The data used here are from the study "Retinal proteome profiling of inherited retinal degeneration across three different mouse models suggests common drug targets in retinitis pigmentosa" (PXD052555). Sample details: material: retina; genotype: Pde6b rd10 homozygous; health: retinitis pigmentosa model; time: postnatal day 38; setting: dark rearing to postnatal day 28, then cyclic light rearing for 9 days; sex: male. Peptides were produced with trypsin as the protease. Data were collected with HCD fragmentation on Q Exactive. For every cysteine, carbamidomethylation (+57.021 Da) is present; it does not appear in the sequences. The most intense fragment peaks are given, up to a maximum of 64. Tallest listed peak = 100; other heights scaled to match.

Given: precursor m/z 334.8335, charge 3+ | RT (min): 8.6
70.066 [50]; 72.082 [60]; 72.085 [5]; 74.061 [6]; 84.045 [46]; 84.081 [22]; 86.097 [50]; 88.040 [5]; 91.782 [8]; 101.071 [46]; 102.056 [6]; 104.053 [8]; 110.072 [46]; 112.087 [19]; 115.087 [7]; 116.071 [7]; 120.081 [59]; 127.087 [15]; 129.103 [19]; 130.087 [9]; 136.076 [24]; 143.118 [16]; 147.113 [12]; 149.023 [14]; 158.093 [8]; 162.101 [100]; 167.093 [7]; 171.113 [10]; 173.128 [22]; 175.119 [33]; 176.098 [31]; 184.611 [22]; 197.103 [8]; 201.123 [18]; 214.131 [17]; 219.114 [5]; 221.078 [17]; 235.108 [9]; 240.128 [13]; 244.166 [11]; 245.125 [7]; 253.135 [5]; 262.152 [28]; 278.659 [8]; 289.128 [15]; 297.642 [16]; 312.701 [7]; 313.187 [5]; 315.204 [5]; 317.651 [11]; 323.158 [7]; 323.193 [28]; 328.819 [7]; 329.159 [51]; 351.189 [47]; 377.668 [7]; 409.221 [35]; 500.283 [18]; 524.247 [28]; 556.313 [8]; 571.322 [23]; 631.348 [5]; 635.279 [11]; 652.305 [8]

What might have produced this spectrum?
{"RGHQDFSR": "99%"}

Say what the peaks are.
175.119 = y1 | 262.152 = y2 | 409.221 = y3 | 524.247 = y4 | 652.305 = y5 | 214.131 = b2 | 351.189 = b3 | 176.098 = b3^2+ | 240.128 = b4^2+ | 297.642 = b5^2+ | 158.093 = y1-NH3 | 245.125 = y2-NH3 | 635.279 = y5-NH3 | 317.651 = y5-H2O^2+ | 197.103 = b2-NH3 | 167.093 = b3-H2O^2+ | 289.128 = b5-NH3^2+ | 323.193 = a3 | 329.159 = parent-NH3^3+ | 84.045 = imm Q-NH3 | 88.040 = imm D | 101.071 = imm Q | 110.072 = imm H | 112.087 = imm R-NH3 | 120.081 = imm F

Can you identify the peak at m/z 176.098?
The ion observed at m/z 176.098 is b3^2+. It represents the first 3 residues (RGH), charge 2+.

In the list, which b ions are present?
b2, b3, b4 and b5.